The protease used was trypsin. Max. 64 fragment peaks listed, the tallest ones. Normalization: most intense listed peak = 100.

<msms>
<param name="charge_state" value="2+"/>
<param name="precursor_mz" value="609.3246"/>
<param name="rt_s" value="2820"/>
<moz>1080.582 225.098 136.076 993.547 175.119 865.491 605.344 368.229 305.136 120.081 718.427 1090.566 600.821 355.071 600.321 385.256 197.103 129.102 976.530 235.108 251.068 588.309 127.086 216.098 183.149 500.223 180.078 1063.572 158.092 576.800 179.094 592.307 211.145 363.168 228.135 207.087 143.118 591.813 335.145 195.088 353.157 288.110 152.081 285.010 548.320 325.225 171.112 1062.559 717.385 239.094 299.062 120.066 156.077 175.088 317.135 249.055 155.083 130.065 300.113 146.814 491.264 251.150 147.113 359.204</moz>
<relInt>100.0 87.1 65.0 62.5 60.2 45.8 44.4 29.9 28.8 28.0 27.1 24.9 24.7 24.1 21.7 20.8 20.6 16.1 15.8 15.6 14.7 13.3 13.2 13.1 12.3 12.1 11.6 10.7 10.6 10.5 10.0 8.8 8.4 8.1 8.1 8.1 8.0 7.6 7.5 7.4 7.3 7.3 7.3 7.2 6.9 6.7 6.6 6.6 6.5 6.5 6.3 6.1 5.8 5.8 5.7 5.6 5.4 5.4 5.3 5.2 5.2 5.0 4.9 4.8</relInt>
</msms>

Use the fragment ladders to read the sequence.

Given a precursor m/z of 609.3246 and a charge of 2+, the neutral mass equals 1216.635 Da.

y series, C-terminal residue first, counted from water plus a proton (19.018):
y1 175.119: +156.101 = R
y3 385.256: +210.137 = a gap, perhaps L/I + P
y4 548.320: +163.064 = Y
y5 605.344: +57.024 = G
y6 718.427: +113.083 = L/I
y7 865.491: +147.064 = F
y8 993.547: +128.056 = Q
y9 1080.582: +87.035 = S
Going from the last y ion to the whole peptide (MH+): 137.06 = H

b series, N-terminal residue first, counted from a proton (1.007):
b2 225.098: +224.091 = a gap, perhaps H + S
b3 353.157: +128.059 = Q
b4 500.223: +147.066 = F

Putting the steps together: HSQFLGY<gap 210.137>R. This is not a full sequence. L stands for leucine or isoleucine, which have the same mass.

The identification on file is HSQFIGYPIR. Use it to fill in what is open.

210.137 = PI (calculated 210.137)
The whole peptide comes to 1216.635 Da, against 1216.635 measured.

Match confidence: secure, 99%
Assigned peaks:
120.08  immonium F
136.08  immonium Y
143.12  internal-IG-28
158.09  y1-17
171.11  internal-IG
175.12  y1
183.15  internal-PI-28
197.10  a2
207.09  b2-18
211.15  internal-PI
216.10  internal-SQ
225.10  b2
335.15  b3-18
353.16  b3
363.17  internal-SQF
368.23  y3-17
385.26  y3
500.22  b4
548.32  y4
588.31  y5-17
600.32  precursor-18^2
600.82  precursor-17^2
605.34  y5
718.43  y6
865.49  y7
976.53  y8-17
993.55  y8
1062.56  y9-18
1063.57  y9-17
1080.58  y9